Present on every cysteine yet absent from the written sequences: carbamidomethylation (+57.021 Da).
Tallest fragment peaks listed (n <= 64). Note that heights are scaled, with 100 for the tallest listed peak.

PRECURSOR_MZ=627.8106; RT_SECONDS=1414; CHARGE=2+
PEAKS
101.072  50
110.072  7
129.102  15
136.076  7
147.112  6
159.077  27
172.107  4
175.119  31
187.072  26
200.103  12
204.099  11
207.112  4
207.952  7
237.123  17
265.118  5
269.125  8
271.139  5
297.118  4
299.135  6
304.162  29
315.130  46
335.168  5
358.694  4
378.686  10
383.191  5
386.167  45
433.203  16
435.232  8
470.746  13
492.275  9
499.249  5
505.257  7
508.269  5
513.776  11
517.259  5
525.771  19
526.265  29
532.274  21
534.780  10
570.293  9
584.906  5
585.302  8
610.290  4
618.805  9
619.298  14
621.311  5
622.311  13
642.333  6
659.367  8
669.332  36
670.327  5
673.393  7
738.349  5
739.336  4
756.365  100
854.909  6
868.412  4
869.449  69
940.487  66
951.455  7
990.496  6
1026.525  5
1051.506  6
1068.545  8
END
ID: DAQALSHVEER (0.99)
Mods: none
Elemental formula: C51H83N17O20
Monoisotopic mass: 1253.6000 Da
Cleavages seen: 10 of 10
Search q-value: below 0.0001
Neutral mass: 1253.607 Da
Identified fragments:
- 175.119: y1+ +R
- 304.162: y2+ +E
- 433.203: y3+ +E
- 532.274: y4+ +V
- 669.332: y5+ +H
- 335.168: y5++
- 756.365: y6+ +S
- 378.686: y6++
- 869.449: y7+ +L
- 435.232: y7++
- 940.487: y8+ +A
- 470.746: y8++
- 1068.545: y9+ +Q
- 534.780: y9++
- 570.293: y10++ +A
- 187.072: b2+ +DA
- 315.130: b3+ +Q
- 386.167: b4+ +A
- 499.249: b5+ +L
- 951.455: b9+
- 738.349: y6-H2O+
- 739.336: y6-NH3+
- 525.771: y9-H2O++
- 526.265: y9-NH3++
- 297.118: b3-H2O+
- 159.077: a2+
- 618.805: prec-H2O++
- 619.298: prec-NH3++
- 172.107: int AQ-CO
- 200.103: int AQ
- 271.139: int AQA
- 101.072: imm. Q
- 110.072: imm. H

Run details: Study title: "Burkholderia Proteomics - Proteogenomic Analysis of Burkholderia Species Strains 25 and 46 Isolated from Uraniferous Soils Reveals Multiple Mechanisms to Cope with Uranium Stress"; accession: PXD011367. Source species: Burkholderia sp. H5.7(2011). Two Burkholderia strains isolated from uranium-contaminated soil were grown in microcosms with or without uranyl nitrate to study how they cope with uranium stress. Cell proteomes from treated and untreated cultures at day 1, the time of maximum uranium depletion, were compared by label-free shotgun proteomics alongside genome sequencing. The proteins were cleaved with trypsin. The spectra were recorded on Q Exactive.